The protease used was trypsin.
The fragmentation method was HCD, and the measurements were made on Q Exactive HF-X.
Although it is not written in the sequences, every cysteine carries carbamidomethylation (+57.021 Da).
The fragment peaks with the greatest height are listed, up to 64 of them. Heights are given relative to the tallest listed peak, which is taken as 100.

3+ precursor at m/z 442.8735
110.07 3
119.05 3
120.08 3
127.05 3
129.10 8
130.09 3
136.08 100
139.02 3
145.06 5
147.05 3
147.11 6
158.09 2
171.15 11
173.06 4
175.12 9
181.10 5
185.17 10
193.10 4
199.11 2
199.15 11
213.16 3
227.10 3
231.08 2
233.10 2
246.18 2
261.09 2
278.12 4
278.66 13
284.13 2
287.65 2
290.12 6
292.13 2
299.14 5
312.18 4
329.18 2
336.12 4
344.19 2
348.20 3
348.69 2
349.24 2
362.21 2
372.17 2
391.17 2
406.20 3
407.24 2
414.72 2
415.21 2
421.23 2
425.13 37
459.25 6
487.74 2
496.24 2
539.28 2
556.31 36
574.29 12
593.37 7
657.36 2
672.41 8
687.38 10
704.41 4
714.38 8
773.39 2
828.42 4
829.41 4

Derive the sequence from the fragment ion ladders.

At charge 3+, a precursor m/z of 442.8735 gives a neutral mass of 1325.599 Da.

y series, C-terminal end first, starting from the mass of water plus a proton (19.018):
y1 175.12: +156.10 = R
y2 312.18: +137.06 = H
y3 459.25: +147.07 = F
y4 556.31: +97.06 = P
y5 657.36: +101.05 = T
y6 714.38: +57.02 = G
y7 828.42: +114.04 = N
Remainder from the last y ion to MH+: 498.19 = a gap that this step does not resolve

We read the b series from the N-terminus, starting from a proton (1.007):
b2 173.06: +172.05 = a mass that would fit D + G
b3 336.12: +163.06 = Y

b 336.12 plus y 828.42 differs from the neutral mass plus two protons by 163.07 = Y

Reading, N- to C-terminus: [172.05 Da]YYNGTPFHR (unresolved stretches are given as masses).

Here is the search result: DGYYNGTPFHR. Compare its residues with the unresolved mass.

172.05: DG, 172.048 by calculation
Total: 1325.579 Da calculated, 1325.599 Da from the precursor.

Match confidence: 99%
Peak identities:
- 110.07: imm(H)
- 120.08: imm(F)
- 136.08: imm(Y)
- 145.06: a2
- 158.09: y1-NH3
- 173.06: b2
- 175.12: y1
- 278.12: internal YN
- 278.66: y4^2
- 312.18: y2
- 329.18: y5^2
- 336.12: b3
- 348.69: y6-H2O^2
- 406.20: y7-NH3^2
- 414.72: y7^2
- 459.25: y3
- 487.74: y8-NH3^2
- 496.24: y8^2
- 539.28: y4-NH3
- 556.31: y4
- 657.36: y5
- 714.38: y6
- 828.42: y7